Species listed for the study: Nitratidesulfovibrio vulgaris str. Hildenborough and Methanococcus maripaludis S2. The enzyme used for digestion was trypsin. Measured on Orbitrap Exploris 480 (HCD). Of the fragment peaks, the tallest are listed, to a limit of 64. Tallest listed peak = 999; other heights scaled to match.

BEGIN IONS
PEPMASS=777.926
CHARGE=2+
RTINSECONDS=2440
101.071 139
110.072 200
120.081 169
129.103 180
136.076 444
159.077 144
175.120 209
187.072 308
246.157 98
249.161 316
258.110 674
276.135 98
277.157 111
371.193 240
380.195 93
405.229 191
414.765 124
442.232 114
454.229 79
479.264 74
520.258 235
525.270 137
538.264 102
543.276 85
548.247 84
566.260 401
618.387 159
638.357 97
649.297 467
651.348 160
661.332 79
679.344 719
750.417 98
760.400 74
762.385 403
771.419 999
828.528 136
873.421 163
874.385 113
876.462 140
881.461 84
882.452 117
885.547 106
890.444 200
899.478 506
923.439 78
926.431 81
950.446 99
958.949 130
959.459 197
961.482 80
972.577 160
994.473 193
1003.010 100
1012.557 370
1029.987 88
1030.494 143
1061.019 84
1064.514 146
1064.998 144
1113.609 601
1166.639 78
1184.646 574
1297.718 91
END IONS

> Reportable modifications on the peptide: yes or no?
None to report.

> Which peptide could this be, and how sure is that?
DAALATLQPWLEAR - 99%

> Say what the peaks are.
[(175.12, "y1"), (246.16, "y2"), (771.42, "y6"), (899.48, "y7"), (1012.56, "y8"), (1113.61, "y9"), (1184.65, "y10"), (187.07, "b2"), (258.11, "b3"), (371.19, "b4"), (442.23, "b5"), (543.28, "b6"), (882.45, "y7-17"), (1166.64, "y10-18"), (525.27, "b6-18"), (638.36, "b7-18"), (159.08, "a2"), (101.07, "Imm-Q")]
Likely co-fragmented peptide: YLESDEHIMNLGREASAAASAQLEDMVR (4+, m/z 777.38): b2 277.16, y3 405.23, y4 520.26, y5 649.30, y6 762.39, y7 890.44, y8 961.48